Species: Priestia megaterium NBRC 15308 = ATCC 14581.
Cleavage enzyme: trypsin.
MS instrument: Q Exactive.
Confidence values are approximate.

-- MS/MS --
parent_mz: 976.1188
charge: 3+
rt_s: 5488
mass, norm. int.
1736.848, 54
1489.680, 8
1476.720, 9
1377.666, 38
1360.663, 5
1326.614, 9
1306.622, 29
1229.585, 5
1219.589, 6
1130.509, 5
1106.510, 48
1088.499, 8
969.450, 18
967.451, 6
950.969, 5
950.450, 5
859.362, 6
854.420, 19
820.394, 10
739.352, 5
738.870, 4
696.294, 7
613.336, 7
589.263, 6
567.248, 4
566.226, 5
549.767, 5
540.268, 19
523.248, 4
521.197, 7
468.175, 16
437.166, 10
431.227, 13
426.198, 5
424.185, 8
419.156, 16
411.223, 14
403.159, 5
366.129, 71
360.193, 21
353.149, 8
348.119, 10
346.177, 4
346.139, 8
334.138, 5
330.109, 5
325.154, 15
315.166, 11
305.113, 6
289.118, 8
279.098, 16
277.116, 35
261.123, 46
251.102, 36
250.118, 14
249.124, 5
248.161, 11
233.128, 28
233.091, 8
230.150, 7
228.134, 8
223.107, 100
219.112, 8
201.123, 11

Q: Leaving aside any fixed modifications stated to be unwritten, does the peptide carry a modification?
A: No, there is none to report.

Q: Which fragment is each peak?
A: [(248.161, "y2"), (411.223, "y3"), (540.268, "y4"), (854.420, "y7"), (969.450, "y8"), (1106.510, "y9"), (1219.589, "y10"), (1306.622, "y11"), (1377.666, "y12"), (1476.720, "y13"), (738.870, "y13²⁺"), (820.394, "y14²⁺"), (1736.848, "y15"), (950.450, "y16²⁺"), (251.102, "b2"), (366.129, "b3"), (437.166, "b4"), (230.150, "y2-H2O"), (1088.499, "y9-H2O"), (233.091, "b2-H2O"), (348.119, "b3-H2O"), (419.156, "b4-H2O"), (566.226, "b5-H2O"), (223.107, "a2"), (201.123, "int(SI)"), (219.112, "int(AF)"), (228.134, "int(IN)"), (233.128, "int(YP-CO)"), (249.124, "int(FE-CO)"), (261.123, "int(YP)"), (277.116, "int(FE)"), (279.098, "int(YD)"), (315.166, "int(SIN)"), (334.138, "int(DAF)"), (360.193, "int(PYV)"), (424.185, "int(YPY)"), (431.227, "int(PYVA)")]

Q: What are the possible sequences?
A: SYDAFESINYPYVASIHDNTVEYTK 0.99

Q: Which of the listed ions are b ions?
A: b2, b3 and b4.

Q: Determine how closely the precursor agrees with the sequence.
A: The mass error is 0.0 ppm, as the calculated m/z is 976.1188.

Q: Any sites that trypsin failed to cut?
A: Zero missed sites.